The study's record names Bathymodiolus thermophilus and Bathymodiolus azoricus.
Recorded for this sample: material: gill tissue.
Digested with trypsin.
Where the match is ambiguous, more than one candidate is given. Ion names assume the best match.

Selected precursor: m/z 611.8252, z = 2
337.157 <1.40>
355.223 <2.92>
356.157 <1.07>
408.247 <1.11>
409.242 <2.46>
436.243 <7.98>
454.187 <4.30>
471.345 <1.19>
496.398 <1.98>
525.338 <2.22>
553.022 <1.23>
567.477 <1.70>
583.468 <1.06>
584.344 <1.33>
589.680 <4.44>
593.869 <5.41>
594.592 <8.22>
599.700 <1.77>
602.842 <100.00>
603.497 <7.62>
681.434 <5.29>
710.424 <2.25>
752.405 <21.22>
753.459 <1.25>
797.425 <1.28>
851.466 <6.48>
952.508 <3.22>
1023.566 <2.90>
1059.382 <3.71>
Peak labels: y3 = 409.242 | y7 = 752.405 | y8 = 851.466 | y9 = 952.508 | y10 = 1023.566 | p-H2O++ = 602.842
Best hit: QAATVANASYVK
Estimated probability: 0.90
Alternatives: -
Elemental formula: C53H87N15O18
Calculated monoisotopic mass: 1221.6354 Da
Matched intensity: 66%
Bond coverage: 5 of 11
Measured neutral mass: 1221.636 Da
Residues the ladder does not order: Q1-A2, A6-S9, Y10-K12